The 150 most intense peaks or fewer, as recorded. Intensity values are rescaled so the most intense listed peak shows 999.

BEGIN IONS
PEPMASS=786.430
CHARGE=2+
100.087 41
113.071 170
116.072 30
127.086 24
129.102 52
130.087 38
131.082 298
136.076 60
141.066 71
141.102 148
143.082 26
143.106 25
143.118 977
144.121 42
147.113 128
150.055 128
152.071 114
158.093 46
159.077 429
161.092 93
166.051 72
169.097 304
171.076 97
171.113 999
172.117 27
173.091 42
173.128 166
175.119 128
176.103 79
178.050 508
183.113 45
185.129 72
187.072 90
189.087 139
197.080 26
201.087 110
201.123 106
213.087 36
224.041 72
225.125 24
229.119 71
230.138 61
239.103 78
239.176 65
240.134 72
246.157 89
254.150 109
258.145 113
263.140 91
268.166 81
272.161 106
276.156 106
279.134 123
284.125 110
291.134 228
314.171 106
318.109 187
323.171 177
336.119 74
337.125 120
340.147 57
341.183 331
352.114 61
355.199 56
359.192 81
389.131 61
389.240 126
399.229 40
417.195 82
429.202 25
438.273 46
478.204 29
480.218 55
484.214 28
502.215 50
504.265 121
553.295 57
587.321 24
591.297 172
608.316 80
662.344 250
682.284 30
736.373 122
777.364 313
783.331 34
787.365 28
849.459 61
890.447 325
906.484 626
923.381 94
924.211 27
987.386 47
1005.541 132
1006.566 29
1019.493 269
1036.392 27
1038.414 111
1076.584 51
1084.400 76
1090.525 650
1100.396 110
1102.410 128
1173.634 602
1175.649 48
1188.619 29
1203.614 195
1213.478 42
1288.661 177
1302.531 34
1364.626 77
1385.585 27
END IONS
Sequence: no confident match

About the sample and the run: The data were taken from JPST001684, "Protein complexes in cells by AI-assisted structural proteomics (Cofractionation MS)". Species: Bacillus subtilis subsp. subtilis str. 168. The sample: strain: 168. Cleavage enzyme: trypsin. Instrument of acquisition: Q Exactive.